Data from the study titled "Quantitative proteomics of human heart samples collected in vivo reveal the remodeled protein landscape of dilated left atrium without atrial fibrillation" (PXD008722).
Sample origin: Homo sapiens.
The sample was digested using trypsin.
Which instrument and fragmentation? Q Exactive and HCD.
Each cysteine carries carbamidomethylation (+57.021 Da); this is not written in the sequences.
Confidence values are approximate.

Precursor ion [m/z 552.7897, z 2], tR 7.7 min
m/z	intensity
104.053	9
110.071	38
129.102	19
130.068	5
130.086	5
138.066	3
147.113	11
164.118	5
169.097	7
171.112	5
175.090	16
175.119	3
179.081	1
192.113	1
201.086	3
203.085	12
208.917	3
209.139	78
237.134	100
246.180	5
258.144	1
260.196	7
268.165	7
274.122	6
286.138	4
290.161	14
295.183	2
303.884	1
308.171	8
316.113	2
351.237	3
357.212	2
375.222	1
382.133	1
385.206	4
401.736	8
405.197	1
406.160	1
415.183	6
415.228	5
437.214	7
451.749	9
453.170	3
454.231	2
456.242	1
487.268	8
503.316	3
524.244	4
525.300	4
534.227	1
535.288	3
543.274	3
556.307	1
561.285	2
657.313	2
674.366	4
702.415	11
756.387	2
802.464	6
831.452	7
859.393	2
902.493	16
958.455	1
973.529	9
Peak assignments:
mz,ion
147.113,y1
246.180,y2
375.222,y3
503.316,y4
702.415,y6
831.452,y7
902.493,y8
451.749,y8 2+
973.529,y9
487.268,y9 2+
203.085,b2
274.122,b3
859.393,b8
958.455,b9
129.102,y1-H2O
130.086,y1-NH3
357.212,y3-H2O
175.090,a2
104.053,M immonium
Putative peptide: MAAEAQKQ[Deamidated]VK 98%
Molecular formula: C46H81N13O16S
Theoretical neutral mass: 1103.5645 Da
Precursor mass error: +0.3 ppm
Backbone bonds with an ion: 8 of 9
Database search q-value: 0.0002
Precursor neutral mass: 1103.565 Da